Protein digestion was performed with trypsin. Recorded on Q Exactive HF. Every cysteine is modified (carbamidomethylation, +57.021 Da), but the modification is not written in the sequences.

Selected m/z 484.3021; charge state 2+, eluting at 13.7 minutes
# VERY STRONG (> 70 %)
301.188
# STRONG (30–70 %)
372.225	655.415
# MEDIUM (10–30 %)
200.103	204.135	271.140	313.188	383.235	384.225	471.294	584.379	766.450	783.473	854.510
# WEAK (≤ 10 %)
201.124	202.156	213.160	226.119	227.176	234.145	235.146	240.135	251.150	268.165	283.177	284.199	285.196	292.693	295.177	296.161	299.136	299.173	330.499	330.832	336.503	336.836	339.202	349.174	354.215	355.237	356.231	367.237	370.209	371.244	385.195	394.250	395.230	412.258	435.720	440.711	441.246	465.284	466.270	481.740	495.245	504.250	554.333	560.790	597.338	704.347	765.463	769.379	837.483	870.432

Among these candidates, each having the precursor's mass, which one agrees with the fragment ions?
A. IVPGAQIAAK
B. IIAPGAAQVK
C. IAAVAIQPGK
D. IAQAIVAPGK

Answer: D, IAQAIVAPGK.

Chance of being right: 99%
Peaks accounted for: int AQ 200.10 | y2 204.14 | int IV 213.16 | int APG 226.12 | int VAP 268.17 | int AQA 271.14 | y3-H2O 283.18 | int AIV 284.20 | a3 285.20 | y6²⁺ 292.69 | b3-H2O 295.18 | b3-NH3 296.16 | y3 301.19 | b3 313.19 | y4-H2O 354.22 | int AIVA 355.24 | a4 356.23 | y4 372.23 | b4 384.23 | int QAIV 412.26 | y5 471.29 | y6 584.38 | y7 655.42 | y8-NH3 766.45 | y8 783.47 | y9-NH3 837.48 | y9 854.51